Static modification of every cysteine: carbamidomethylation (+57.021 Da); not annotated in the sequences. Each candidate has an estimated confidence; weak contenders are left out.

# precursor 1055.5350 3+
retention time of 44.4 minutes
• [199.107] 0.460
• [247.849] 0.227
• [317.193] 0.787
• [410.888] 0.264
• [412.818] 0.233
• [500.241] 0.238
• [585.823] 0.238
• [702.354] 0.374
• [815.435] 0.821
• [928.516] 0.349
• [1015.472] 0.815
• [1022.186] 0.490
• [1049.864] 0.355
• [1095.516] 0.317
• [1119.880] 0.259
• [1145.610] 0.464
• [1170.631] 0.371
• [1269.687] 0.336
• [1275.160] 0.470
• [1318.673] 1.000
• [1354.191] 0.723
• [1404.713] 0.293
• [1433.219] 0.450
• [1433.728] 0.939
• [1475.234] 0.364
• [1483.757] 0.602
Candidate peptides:
  TPTGTASSGDAAGPRPLSAAEVQNIIQAADAAR (confidence 90%)
Chemical formula: C131H218N42O49; Intensity explained: 77%; From protein: Ubiquitin-like domain-containing protein (CTHT_0068080, G0SGZ2); Protein positions: 290-322; Observed mass: 3163.583 Da; Residues whose order the peaks leave open: T1-P2, S8-D10, A11-E21, Q23-N24, Q27-D30, A31-R33
Matched peaks: y27++ (1318.673), y30++ isotope (1433.728), y8 (815.435), y3 (317.193), y28++ (1354.191), y31++ (1483.757), y26++ (1275.160), y23++ (1145.610), b2 (199.107), y30++ (1433.219), y7 (702.354), y11 (1170.631), y31-NH3++ (1475.234), precursor-NH3+++ (1049.864), y9 (928.516), y12 (1269.687), y29++ (1404.713), y11++ (585.823)

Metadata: The biological material was derived from Thermochaetoides thermophila. Recorded for this sample: material: purified mitochondrial complex I. The enzyme used for digestion was trypsin. Run on Orbitrap Fusion Lumos, fragmented with HCD.